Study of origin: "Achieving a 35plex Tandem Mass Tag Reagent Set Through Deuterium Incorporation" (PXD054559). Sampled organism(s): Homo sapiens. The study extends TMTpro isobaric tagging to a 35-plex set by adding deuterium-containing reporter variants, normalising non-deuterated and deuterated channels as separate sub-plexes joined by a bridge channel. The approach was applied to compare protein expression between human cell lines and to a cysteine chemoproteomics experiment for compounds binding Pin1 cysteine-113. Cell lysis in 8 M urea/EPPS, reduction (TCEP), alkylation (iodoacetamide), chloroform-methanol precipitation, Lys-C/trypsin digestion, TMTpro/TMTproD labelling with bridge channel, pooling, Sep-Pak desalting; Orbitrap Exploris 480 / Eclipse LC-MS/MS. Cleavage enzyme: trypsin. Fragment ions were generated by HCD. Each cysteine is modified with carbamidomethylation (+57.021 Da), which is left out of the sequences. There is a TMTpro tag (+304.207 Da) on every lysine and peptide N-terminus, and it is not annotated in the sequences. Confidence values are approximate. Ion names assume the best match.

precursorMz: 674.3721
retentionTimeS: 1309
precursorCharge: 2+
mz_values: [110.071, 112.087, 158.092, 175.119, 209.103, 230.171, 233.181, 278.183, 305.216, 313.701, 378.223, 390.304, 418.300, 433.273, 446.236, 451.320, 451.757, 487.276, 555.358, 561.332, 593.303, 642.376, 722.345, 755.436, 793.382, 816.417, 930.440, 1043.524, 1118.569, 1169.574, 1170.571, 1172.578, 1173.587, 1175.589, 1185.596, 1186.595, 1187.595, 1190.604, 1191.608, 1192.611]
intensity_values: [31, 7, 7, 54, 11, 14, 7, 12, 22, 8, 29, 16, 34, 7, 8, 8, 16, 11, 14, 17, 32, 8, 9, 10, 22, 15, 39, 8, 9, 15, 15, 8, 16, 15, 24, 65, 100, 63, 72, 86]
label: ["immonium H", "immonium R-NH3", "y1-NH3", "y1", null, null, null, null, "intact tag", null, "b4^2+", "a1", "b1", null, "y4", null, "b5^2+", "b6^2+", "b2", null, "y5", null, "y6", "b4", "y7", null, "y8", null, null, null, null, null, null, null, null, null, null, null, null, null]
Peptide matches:
#1 LHAEFAAER (prob. 0.99)
Molecular formula: C54[13C]7H95N15[15N]2O17
Monoisotopic mass: 1346.7267 Da
Backbone bonds with an ion: 7 of 8
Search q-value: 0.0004
Taxon: Homo sapiens
Neutral mass: 1346.730 Da
Residues the ladder does not order: A7-E8